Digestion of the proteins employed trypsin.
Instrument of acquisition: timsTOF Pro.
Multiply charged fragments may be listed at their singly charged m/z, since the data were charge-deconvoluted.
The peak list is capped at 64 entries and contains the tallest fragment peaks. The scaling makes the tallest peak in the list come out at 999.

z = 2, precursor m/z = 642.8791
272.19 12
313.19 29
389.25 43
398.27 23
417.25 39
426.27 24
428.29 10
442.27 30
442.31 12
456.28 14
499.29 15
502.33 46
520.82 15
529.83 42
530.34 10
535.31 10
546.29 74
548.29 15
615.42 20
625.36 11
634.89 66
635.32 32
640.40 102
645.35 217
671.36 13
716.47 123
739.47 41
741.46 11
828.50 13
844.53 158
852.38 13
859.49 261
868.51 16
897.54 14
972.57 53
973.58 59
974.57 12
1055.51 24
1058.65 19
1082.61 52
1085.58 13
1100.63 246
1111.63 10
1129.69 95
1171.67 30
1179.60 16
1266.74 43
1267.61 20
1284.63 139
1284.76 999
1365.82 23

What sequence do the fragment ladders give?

Neutral precursor mass: 1283.744 Da, from m/z 642.8791 at charge 2+.

y series, read from the C-terminus, beginning at water plus a proton (19.018):
y 417.25: +398.23 = residues not identified by this step
y 546.29: +129.04 = E
y 645.35: +99.06 = V
y 859.49: +214.14 = a gap that may be L/I + T (this step gives no order)
y 972.57: +113.08 = L/I
y 1100.63: +128.06 = Q
y 1171.67: +71.04 = A
From the last y ion to the whole peptide (MH+): 113.08 = L/I

b ions: N-terminus first, starting mass one proton (1.007):
b 313.19: +312.18 = perhaps R + R
b 426.27: +113.08 = L/I
b 640.40: +214.13 = a gap that may be L/I + T (this step gives no order)
b 739.47: +99.07 = V
b 868.51: +129.04 = E
MH+ minus water minus the last b ion: 398.23 = residues not identified by this step

Combined: LAQL<gap 214.13>VE<gap 398.23>. These steps give only the mass of each gap. L is written for L/I.

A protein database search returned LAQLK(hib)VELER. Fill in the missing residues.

Gap 214.13 -> K(hib) (214.132)
Gap 398.23 -> LER (398.228)
The peptide's calculated mass is 1283.745 Da.

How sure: 0.90
Interpreted peaks:
b3 313.19
a4 398.27
y3 417.25
b4 426.27
y4 546.29
b5 640.40
y5 645.35
b6 739.47
y6 859.49
b7 868.51
y7 972.57
y7 iso1 973.58
y8 1100.63
y9 1171.67
parent 1284.76